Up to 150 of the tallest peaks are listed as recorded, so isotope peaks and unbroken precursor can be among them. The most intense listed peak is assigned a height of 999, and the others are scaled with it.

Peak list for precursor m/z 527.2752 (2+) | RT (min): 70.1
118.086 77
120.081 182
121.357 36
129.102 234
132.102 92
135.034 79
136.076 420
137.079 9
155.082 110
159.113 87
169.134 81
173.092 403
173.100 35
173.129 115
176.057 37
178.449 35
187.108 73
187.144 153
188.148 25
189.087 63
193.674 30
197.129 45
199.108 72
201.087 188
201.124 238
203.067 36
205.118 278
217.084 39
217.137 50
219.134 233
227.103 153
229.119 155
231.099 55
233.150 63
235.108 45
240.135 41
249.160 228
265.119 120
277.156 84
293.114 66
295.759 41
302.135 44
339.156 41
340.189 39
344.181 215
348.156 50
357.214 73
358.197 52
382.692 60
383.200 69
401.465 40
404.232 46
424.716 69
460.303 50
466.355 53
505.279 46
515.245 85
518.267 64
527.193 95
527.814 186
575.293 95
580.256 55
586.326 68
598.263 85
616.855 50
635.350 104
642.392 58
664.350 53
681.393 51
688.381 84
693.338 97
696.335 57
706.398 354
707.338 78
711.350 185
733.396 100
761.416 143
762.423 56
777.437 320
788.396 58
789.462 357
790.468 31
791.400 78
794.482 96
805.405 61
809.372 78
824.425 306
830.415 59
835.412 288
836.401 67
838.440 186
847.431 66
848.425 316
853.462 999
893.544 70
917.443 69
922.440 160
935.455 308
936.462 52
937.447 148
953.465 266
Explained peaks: 132.102: y1+; 219.134: y2+; 635.350: y5+; 706.398: y6+; 853.462: y7+; 201.087: b2+; 348.156: b3+; 575.293: b5+; 688.381: b6+; 835.412: b7+; 922.440: b8+; 201.124: y2-H2O+; 642.392: y6-CH4SO+; 789.462: y7-CH4SO+; 173.092: a2+; 518.267: precursor-H2O++; 120.081: F immonium; 790.468: y7-CH4SO+ M+1
Proposed peptides:
#1 AEFARIM(ox)SI - 99%
Modifications: oxidation on M7
Chemical formula: C46H76N12O14S
Calculated mass: 1052.5325 Da
Explained intensity: 33%
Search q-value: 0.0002
Protein: Alpha-actinin-1 (ACTN1, P12814)
Residues: 790-798

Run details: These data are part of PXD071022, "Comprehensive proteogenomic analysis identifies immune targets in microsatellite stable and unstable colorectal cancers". Organism(s): Homo sapiens. Conditions of this sample: material: primary tumor tissue (large intestine); clinical group: mucinous adenocarcinoma; extract: HLA class I peptides (W6/32 immunoprecipitation). Proteolytic digestion was not part of the sample preparation. For these measurements the instrument was Orbitrap Ascend.